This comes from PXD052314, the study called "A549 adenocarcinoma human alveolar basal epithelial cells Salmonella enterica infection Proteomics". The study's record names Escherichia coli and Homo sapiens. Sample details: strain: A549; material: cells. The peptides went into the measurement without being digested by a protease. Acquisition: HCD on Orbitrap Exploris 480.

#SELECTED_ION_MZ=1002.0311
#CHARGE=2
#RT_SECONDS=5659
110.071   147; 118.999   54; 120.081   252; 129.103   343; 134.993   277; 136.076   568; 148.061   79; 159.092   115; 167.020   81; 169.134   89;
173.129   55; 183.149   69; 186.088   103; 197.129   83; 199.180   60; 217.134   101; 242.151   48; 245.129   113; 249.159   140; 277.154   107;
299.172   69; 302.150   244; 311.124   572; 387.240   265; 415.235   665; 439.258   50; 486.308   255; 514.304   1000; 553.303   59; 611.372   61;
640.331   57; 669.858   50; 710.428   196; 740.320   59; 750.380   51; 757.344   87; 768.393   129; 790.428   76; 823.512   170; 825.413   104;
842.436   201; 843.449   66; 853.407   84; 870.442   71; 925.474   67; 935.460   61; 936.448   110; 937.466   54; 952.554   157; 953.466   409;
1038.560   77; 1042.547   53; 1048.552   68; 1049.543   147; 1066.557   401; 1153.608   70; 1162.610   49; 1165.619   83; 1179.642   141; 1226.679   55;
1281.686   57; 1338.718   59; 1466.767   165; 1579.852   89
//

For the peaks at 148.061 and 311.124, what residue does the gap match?
Difference 163.063, in line with tyrosine (Y) (residue mass 163.063).

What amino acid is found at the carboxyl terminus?
Glutamate (E).

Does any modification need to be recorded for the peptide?
The answer is no.

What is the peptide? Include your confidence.
  PFGLVPVLENSQGQLIYE [high, 99%]

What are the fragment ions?
120.081 immonium F
136.076 immonium Y
148.061 y1
169.134 VP-CO internal
186.088 QG internal
197.129 VP internal
217.134 a2
242.151 QL internal
245.129 b2
249.159 IY-CO internal
277.154 IY internal
299.172 GQL internal
302.150 b3
311.124 y2
387.240 a4
415.235 b4
439.258 PVLE internal
486.308 a5
514.304 b5
553.303 PVLEN internal
640.331 PVLENS internal
710.428 b7
823.512 b8
937.466 y8
952.554 b9
1281.686 b12
1338.718 b13
1466.767 b14
1579.852 b15

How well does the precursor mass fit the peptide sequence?
The expected m/z is 1002.0278, making the error +3.2 ppm.

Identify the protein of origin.
Glutathione S-transferase omega-1 (GSTO1, P78417, Homo sapiens), residues 68 to 85.